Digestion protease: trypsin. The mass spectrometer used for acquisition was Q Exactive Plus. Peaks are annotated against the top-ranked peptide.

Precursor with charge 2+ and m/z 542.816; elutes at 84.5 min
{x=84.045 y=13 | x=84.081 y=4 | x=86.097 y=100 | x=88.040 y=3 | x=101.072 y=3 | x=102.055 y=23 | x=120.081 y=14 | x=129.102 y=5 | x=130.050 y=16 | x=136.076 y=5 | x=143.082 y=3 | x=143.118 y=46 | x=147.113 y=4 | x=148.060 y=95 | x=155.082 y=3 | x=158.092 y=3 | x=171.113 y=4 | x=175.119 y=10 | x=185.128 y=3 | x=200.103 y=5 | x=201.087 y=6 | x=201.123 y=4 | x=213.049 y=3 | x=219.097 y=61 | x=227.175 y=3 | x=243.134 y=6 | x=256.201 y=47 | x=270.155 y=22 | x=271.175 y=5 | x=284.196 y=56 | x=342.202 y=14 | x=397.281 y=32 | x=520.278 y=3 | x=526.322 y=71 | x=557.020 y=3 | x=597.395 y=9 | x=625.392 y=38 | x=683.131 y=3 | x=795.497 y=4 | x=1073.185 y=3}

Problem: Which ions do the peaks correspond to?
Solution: {"y1": 148.06, "y2": 219.10, "b1": 171.11, "b2": 284.20, "b3": 397.28, "b4": 526.32, "b5": 625.39, "b7": 795.50, "y1-H2O": 130.05, "y2-H2O": 201.09, "a1": 143.12, "a2": 256.20, "a5": 597.40, "int(AA)": 143.08, "int(GAA)": 200.10, "int(LL)": 227.18, "int(LE)": 243.13, "int(LEV)": 342.20, "imm. E-H2O": 84.05, "imm. L/I": 86.10, "imm. E": 102.06}

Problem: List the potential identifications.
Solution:
1. [Carbamidomethyl]-ILLEVLGAAE (confidence 90%)